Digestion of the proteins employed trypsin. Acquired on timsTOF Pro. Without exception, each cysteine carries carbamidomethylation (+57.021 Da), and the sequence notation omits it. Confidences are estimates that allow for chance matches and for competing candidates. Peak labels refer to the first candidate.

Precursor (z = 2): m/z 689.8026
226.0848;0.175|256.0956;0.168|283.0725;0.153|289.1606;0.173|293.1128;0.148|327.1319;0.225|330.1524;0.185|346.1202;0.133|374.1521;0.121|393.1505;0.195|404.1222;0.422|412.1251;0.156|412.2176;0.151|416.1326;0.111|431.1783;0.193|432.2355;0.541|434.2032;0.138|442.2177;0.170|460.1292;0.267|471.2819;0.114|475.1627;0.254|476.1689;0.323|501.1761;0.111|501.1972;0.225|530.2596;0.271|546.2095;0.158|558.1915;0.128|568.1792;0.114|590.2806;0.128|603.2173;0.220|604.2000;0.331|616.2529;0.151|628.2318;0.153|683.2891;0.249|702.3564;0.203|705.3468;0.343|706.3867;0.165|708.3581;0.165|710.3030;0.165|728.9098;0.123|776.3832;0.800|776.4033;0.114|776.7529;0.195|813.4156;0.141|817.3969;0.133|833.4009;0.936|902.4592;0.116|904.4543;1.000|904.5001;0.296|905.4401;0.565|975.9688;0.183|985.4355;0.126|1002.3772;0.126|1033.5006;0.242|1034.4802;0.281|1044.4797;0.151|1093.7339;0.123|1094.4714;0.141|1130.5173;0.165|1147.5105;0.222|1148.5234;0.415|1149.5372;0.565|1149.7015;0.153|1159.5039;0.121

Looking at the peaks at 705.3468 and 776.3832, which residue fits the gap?
The gap amounts to 71.0364; the matching residue is alanine (A) at residue mass 71.0371.

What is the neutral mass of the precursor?
1377.591 Da, from (m/z − 1.00728) × 2.

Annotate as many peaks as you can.
346.1202 -> b3, 404.1222 -> internal CNE, 432.2355 -> y3, 475.1627 -> b4, 603.2173 -> b6, 705.3468 -> y5, 776.3832 -> y6, 833.4009 -> y7, 904.4543 -> y8, 1033.5006 -> y9, 1130.5173 -> y10-NH3, 1147.5105 -> y10

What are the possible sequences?
ACNEAGACIAWR
ID confidence: secure
Other contenders: none close

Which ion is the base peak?
m/z 904.4543 represents y8, namely the last 8 residues (AGACIAWR), charge 1+.

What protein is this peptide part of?
VWFD domain-containing protein (A0A8K9UM98, Oncorhynchus mykiss), residues 1122 to 1133; the same sequence is also encoded elsewhere (other genes: 16).